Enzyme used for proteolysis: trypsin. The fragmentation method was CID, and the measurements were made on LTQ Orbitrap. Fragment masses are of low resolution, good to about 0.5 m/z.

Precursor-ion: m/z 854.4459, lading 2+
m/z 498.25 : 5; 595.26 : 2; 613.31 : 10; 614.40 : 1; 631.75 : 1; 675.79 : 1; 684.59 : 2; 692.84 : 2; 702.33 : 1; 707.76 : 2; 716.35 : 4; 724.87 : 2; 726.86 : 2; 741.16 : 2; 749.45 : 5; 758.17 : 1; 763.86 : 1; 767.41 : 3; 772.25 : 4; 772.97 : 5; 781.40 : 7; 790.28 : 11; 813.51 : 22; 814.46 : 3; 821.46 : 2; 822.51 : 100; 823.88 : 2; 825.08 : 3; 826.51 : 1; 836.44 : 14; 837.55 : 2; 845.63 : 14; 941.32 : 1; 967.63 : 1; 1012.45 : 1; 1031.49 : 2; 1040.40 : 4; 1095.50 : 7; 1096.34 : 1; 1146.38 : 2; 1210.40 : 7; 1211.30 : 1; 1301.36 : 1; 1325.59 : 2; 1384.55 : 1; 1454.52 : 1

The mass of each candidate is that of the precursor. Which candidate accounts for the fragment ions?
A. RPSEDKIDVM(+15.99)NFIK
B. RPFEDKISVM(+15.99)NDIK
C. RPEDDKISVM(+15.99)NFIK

Option C, RPEDDKISVM(+15.99)NFIK. Number of matched b and y ions: 10 for A, 5 for B and 14 for C.

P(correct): 99%
Annotated peaks: [(498.25, "b4"), (613.31, "b5"), (614.40, "b5 13C"), (724.87, "b12^2+"), (749.45, "y6-H2O"), (767.41, "y6"), (781.40, "b13^2+"), (836.44, "b7-H2O or y7-H2O"), (845.63, "p-H2O^2+"), (1040.40, "b9"), (1095.50, "y9"), (1096.34, "y9 13C"), (1210.40, "y10"), (1211.30, "y10 13C"), (1325.59, "y11")]